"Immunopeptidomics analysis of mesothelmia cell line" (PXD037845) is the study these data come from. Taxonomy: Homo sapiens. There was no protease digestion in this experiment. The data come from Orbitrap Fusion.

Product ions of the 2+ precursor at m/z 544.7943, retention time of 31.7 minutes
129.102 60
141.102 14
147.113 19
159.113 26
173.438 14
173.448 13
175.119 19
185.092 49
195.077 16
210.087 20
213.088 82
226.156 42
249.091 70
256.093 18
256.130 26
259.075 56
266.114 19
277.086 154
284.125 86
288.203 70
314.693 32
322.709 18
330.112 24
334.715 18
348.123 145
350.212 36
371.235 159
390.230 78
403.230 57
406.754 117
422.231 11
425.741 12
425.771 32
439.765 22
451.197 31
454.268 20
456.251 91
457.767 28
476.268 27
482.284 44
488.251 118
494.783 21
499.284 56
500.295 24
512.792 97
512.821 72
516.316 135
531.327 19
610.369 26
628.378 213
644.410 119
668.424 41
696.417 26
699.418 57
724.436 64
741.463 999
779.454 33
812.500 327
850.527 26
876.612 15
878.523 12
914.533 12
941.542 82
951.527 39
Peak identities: 213.088 b_2-CH4SO; 226.156 internal-PK; 249.091 a_2; 259.075 b_2-H2O; 277.086 b_2; 284.125 b_3-CH4SO; 288.203 y_2; 322.709 y_5^2; 330.112 b_3-H2O; 348.123 b_3; 371.235 y_6^2; 403.230 y_3; 406.754 y_7^2; 454.268 internal-PKID; 499.284 y_4-NH3; 512.792 parent-CH4SO^2; 516.316 y_4; 610.369 internal-PKIDR; 644.410 y_5; 724.436 y_6-NH3; 741.463 y_6; 812.500 y_7; 941.542 y_8
Candidate peptides:
- M(ox)EAPKIDRI: very high, 99%
Modified residues: oxidation on M1; Molecular formula: C46H81N13O15S; Monoisotopic mass: 1087.5696 Da; Mass error: +4.1 ppm; Share of listed intensity explained: 67%; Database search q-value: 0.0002; Source protein: Histone-lysine N-methyltransferase EHMT2 (EHMT2, Q96KQ7); Protein positions: 430-438